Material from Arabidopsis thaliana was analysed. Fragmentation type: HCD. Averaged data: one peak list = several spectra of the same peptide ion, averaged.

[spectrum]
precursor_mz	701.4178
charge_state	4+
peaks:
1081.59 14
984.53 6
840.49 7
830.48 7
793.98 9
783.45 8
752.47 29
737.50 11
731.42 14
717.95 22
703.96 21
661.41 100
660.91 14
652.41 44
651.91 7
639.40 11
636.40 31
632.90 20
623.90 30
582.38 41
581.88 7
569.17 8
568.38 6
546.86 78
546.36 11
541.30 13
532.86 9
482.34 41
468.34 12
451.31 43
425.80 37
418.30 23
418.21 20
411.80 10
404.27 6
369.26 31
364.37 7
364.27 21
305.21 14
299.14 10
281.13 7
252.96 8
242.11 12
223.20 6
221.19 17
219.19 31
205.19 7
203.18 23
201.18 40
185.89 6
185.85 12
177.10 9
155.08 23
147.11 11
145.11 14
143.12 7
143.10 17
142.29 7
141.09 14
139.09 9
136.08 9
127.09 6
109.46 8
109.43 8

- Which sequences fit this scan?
  [iTRAQ8plex]-K[iTRAQ8plex]LLEATGISTVPGSGFGQK[iTRAQ8plex]
Confidence in the match: 0.99
Lower-ranked matches: none found

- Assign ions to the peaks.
  127.09  PG-CO internal
155.08  PG internal
242.11  PGS internal
299.14  PGSG internal
305.21  whole tag
369.26  b1^2+
425.80  b2^2+
451.31  y1
482.34  b3^2+
541.30  y8^2+
546.86  b4^2+
582.38  b5^2+
623.90  b6-H2O^2+
632.90  b6^2+
636.40  y3
652.41  b7-H2O^2+
661.41  b7^2+
717.95  b8^2+
737.50  b1
752.47  b9-H2O^2+
783.45  y4
840.49  y5
984.53  y7
1081.59  y8